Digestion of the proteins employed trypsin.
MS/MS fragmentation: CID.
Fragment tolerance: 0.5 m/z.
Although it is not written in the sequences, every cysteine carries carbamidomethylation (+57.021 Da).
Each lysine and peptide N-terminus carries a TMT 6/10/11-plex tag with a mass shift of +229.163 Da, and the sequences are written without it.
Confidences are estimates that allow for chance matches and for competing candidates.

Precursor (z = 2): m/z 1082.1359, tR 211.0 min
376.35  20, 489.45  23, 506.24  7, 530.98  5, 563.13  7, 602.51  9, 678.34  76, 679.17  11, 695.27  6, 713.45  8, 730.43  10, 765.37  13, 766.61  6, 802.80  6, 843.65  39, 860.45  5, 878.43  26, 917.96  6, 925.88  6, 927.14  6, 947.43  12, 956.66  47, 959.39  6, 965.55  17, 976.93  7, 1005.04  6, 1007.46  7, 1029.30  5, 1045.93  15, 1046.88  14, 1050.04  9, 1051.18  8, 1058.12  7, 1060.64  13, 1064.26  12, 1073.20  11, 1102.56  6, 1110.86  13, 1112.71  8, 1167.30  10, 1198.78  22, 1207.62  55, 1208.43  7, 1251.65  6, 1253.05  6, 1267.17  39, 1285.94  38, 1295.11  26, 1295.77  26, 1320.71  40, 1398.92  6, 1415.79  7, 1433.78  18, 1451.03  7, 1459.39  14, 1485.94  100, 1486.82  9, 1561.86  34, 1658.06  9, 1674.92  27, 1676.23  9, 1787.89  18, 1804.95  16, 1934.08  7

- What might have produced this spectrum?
    EFGDSLSLEILQIIK 99%

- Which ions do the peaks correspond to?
  376.35 is y1, 489.45 is y2, 602.51 is y3, 730.43 is y4, 843.65 is y5, 956.66 is y6, 1198.78 is y8, 1285.94 is y9, 1398.92 is y10, 1485.94 is y11, 1658.06 is y13, 1804.95 is y14, 506.24 is b2, 678.34 is b4, 765.37 is b5, 878.43 is b6, 965.55 is b7, 1207.62 is b9, 1320.71 is b10, 1433.78 is b11, 1561.86 is b12, 1674.92 is b13, 1787.89 is b14, 713.45 is y4-NH3, 860.45 is b6-H2O, 947.43 is b7-H2O, 1060.64 is b8-H2O, 1415.79 is b11-H2O, 1073.20 is p-H2O++, 679.17 is b4 13C, 1208.43 is b9 13C, 1486.82 is y11 13C